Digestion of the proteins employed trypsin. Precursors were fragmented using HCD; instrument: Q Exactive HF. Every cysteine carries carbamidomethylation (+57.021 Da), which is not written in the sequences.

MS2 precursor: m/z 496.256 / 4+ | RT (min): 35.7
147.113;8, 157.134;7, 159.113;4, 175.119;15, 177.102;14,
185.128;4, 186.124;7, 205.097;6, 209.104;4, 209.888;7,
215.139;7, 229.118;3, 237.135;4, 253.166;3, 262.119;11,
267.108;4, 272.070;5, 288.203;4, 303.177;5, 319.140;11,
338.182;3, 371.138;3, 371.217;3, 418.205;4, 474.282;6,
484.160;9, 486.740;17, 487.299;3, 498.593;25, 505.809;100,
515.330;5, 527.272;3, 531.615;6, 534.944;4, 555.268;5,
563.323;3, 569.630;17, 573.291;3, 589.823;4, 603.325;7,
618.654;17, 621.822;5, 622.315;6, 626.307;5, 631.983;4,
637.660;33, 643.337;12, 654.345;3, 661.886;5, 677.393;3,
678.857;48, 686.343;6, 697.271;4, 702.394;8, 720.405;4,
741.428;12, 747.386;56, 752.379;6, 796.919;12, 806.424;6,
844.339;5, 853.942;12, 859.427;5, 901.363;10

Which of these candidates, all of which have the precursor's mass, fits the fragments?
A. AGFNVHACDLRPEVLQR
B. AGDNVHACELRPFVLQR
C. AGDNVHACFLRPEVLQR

A

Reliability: 99%
Annotation: 175.119 -> y1; 177.102 -> internal-GF-CO; 205.097 -> internal-GF; 209.104 -> internal-HA; 229.118 -> internal-DL; 237.135 -> internal-VH; 262.119 -> internal-FN; 303.177 -> y2; 319.140 -> internal-GFN; 371.217 -> y6++; 484.160 -> internal-HACD; 498.593 -> y12+++; 505.809 -> y8++; 515.330 -> y4; 531.615 -> y13+++; 563.323 -> y9++; 569.630 -> y14+++; 618.654 -> y15+++; 626.307 -> b6; 637.660 -> y16+++; 643.337 -> y10++; 678.857 -> y11++; 741.428 -> y6; 747.386 -> y12++; 796.919 -> y13++; 853.942 -> y14++